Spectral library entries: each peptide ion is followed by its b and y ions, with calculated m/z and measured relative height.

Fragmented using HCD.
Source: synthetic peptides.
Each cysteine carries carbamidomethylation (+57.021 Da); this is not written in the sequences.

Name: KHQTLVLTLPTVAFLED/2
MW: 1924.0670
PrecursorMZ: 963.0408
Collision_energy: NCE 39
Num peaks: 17
134.04 15 y1
263.09 17 y2
266.16 30 b2
394.22 15 b3
461.28 38 b8^2
517.82 34 b9^2
566.35 10 b10^2
608.35 38 b5
616.87 11 b11^2
666.41 8 b12^2
701.92 6 b13^2
707.42 52 b6
775.46 15 b14^2
820.50 40 b7
921.55 46 b8
1034.64 100 b9
1232.74 7 b11

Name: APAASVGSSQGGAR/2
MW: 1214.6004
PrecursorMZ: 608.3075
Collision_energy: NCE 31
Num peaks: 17
169.10 41 b2
175.12 5 y1
240.13 53 b3
311.17 33 b4
398.20 17 b5
488.26 4 y5
488.74 4 y11^2
497.27 6 b6
572.79 51 y13^2
575.29 12 y6
662.32 20 y7
719.34 100 y8
818.41 46 y9
905.44 66 y10
976.48 43 y11
1047.52 43 y12
1144.57 4 y13

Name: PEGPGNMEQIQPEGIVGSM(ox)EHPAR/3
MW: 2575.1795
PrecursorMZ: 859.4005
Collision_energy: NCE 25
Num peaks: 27
175.12 15 y1
227.10 40 b2
246.16 6 y2
284.12 58 b3
343.21 58 y3
378.68 6 y6^2
450.70 19 y8^2
480.27 16 y4
500.24 22 y9^2
552.24 18 b6
585.29 15 y11^2
683.28 11 b7
698.34 100 y13^2
762.37 20 y14^2
812.32 17 b8
843.38 18 y7
900.40 83 y8
940.38 53 b9
947.46 14 y17^2
999.47 48 y9
1053.47 38 b10
1098.51 10 y20^2
1147.04 13 y21^2
1169.57 20 y11
1181.53 66 b11
1395.67 52 y13
1464.64 9 b14

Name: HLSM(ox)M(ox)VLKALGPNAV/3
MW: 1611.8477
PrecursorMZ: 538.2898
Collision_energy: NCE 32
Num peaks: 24
118.09 88 y1
189.12 62 y2
243.11 18 b4^2
251.15 74 b2
316.63 70 b5^2
338.18 11 b3
366.16 12 b6^2
400.22 5 y4
422.71 8 b7^2
457.24 5 y5
485.22 52 b4
522.27 44 b9^2
578.81 21 b10^2
607.33 100 b11^2
632.25 43 b5
681.86 7 y13^2
712.87 74 b13^2
731.32 56 b6
748.39 16 b14^2
769.46 11 y8
844.41 98 b7
882.54 8 y9
1043.54 8 b9
1156.62 8 b10

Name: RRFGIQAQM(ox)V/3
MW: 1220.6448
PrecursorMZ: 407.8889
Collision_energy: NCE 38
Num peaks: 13
118.09 10 y1
157.11 4 b2^2
259.15 5 b4^2
265.12 5 y2
313.21 2 b2
315.70 23 b5^2
379.72 100 b6^2
415.24 52 b7^2
479.27 49 b8^2
517.30 2 b4
630.38 8 b5
758.44 6 b6
829.48 8 b7

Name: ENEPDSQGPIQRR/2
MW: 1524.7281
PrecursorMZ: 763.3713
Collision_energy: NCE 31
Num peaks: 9
175.12 8 y1
244.09 3 b2
373.14 3 b3
459.28 2 y3
471.27 100 y8^2
577.31 39 y10^2
698.85 20 y12^2
941.53 3 y8
1351.62 5 b12

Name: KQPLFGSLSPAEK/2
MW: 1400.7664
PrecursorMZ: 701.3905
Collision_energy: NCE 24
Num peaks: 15
147.11 3 y1
257.16 17 b2
444.25 7 y4
467.30 3 b4
531.28 5 y5
573.31 18 y11^2
614.37 5 b5
628.34 18 b12^2
637.34 19 y12^2
788.41 11 y8
935.48 8 y9
958.54 7 b9
1048.57 3 y10
1145.62 100 y11
1255.67 4 b12

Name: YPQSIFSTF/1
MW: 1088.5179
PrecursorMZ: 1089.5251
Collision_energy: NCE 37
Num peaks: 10
166.09 11 y1
261.12 74 b2
267.13 18 y2
389.18 65 b3
476.21 100 b4
501.23 1 y4
589.30 8 b5
614.32 1 y5
736.37 2 b6
926.46 1 y8

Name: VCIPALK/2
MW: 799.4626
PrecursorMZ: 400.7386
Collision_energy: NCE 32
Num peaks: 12
147.11 10 y1
214.65 1 y4^2
260.11 28 b2
260.20 21 y2
331.23 8 y3
351.20 3 y6^2
373.19 2 b3
428.29 100 y4
470.24 1 b4
541.28 1 b5
541.37 27 y5
701.40 28 y6